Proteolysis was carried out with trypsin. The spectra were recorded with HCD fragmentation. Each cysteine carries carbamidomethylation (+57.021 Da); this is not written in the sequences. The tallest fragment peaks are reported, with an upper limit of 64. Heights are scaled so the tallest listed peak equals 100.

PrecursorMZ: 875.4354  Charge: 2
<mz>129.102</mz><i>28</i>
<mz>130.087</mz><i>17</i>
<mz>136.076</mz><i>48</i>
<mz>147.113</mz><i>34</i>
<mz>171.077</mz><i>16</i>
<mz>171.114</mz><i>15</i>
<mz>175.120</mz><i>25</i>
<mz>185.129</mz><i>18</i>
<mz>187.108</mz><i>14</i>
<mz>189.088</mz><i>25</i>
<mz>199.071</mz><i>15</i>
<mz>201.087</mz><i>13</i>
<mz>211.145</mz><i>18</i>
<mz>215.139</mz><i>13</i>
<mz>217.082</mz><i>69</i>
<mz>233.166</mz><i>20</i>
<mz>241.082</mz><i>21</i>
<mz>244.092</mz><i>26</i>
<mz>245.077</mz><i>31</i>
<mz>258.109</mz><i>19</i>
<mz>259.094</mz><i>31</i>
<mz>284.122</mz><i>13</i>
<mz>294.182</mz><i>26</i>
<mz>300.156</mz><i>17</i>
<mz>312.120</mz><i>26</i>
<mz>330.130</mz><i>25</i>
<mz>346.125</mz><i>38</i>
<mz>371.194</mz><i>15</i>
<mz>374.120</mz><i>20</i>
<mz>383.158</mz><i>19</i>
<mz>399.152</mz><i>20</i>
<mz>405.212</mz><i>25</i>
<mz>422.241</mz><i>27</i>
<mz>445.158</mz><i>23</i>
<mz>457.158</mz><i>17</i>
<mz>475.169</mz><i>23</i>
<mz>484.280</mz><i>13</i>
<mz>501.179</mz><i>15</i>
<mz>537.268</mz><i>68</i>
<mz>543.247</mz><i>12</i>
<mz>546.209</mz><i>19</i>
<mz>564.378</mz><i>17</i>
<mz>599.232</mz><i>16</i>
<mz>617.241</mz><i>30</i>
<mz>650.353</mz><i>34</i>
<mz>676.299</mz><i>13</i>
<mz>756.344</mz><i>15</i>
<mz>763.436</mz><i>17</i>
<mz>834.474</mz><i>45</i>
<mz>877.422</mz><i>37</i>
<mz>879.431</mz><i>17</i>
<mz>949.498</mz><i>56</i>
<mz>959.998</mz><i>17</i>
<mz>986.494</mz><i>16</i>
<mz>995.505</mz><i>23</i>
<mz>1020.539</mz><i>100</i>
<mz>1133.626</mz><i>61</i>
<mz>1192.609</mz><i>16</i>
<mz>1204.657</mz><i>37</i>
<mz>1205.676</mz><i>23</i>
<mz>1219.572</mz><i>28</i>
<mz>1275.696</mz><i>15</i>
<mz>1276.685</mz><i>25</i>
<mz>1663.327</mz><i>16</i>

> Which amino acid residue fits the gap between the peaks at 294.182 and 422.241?
The match is glutamine (Q): gap 128.059, residue mass 128.059.

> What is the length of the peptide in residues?
Peptide length = 16 residues.

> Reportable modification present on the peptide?
None.

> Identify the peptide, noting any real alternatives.
TDEEAALADALIDQFK (prob. 99%)

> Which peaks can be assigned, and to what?
- 129.102: y1-H2O
- 130.087: y1-NH3
- 147.113: y1
- 185.129: internal AL
- 189.088: a2
- 199.071: b2-H2O
- 201.087: internal EA
- 217.082: b2
- 241.082: internal EE-H2O
- 244.092: internal DQ
- 245.077: internal DE
- 258.109: internal ADA
- 259.094: internal EE
- 294.182: y2
- 300.156: internal LAD
- 312.120: internal EEA-H2O
- 330.130: internal EEA
- 346.125: b3
- 371.194: internal ALAD
- 374.120: internal DEE
- 405.212: y3-NH3
- 422.241: y3
- 445.158: internal DEEA
- 457.158: b4-H2O
- 475.169: b4
- 537.268: y4
- 546.209: b5
- 599.232: b6-H2O
- 617.241: b6
- 650.353: y5
- 763.436: y6
- 834.474: y7
- 949.498: y8
- 1020.539: y9
- 1133.626: y10
- 1204.657: y11
- 1275.696: y12